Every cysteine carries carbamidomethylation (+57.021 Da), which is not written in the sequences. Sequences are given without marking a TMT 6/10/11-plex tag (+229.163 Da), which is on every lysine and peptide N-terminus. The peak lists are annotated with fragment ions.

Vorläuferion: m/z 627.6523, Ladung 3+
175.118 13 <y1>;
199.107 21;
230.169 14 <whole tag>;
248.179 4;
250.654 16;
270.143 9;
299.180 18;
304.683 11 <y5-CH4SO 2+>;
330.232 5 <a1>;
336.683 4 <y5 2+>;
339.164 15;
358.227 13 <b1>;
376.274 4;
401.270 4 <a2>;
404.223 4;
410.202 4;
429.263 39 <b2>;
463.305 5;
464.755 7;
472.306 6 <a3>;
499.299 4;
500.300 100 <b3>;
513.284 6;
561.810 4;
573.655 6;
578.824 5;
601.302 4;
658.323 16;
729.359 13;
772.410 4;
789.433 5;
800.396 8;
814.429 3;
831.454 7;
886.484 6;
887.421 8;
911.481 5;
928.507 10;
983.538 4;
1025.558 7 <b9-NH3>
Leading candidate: QAAPPPPPGS[Phospho]PRPM[Oxidation]R (high, 90%)
Elemental formula: C76[13C]4H131N23[15N]O24PS; Calculated monoisotopic mass: 1879.9331 Da; Precursor mass error: +1.0 ppm; Cleavages seen: 5 of 14; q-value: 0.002; Protein: Uncharacterized protein (CHLRE_03g168000v5, A0A2K3DWV8); Measured neutral mass: 1879.935 Da; Order taken from the database: P4-S10, P11-M14

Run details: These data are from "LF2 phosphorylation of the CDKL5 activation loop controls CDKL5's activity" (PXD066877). Biological source: Chlamydomonas reinhardtii. The sample: method: TMT 6-plex, Q Exactive Plus. The digest was prepared with trypsin. Note that fragmentation was by HCD.